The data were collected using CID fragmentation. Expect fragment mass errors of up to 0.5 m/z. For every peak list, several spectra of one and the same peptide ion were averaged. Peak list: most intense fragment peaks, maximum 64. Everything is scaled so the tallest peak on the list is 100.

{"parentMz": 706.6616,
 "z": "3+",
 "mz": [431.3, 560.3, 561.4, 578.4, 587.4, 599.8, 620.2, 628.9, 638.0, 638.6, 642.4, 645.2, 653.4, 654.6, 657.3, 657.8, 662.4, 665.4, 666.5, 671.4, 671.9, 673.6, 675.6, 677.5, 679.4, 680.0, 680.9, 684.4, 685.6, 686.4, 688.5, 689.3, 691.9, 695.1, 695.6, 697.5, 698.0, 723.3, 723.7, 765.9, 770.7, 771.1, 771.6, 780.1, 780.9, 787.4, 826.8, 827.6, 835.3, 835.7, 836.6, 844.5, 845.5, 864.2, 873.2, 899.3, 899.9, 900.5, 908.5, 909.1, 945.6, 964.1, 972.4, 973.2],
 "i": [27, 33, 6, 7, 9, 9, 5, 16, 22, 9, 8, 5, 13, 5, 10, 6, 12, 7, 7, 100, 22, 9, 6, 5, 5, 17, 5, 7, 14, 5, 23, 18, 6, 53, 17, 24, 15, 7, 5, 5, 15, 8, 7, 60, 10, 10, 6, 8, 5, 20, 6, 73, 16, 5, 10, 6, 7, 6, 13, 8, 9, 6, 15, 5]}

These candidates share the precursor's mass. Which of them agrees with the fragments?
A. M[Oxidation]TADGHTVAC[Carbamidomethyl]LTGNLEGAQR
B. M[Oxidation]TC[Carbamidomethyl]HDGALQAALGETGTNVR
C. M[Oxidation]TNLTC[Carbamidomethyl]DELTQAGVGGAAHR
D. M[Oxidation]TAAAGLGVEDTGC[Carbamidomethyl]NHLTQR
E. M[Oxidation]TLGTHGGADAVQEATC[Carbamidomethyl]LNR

Option A: M[Oxidation]TADGHTVAC[Carbamidomethyl]LTGNLEGAQR.

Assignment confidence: high, 99%
Peaks accounted for: y4 = 431.3, y5 = 560.3, y5+i = 561.4, b11(2+) = 587.4, b12(2+) = 638.0, b13(2+) = 666.5, y13(2+) = 695.1, b14(2+) = 723.3, b15-H2O(2+) = 771.1, b15(2+) = 780.1, y7 = 787.4, y8 = 844.5, y8+i = 845.5, b17(2+) = 873.2, b9 = 900.5, b18(2+) = 908.5, y9 = 945.6, b19(2+) = 972.4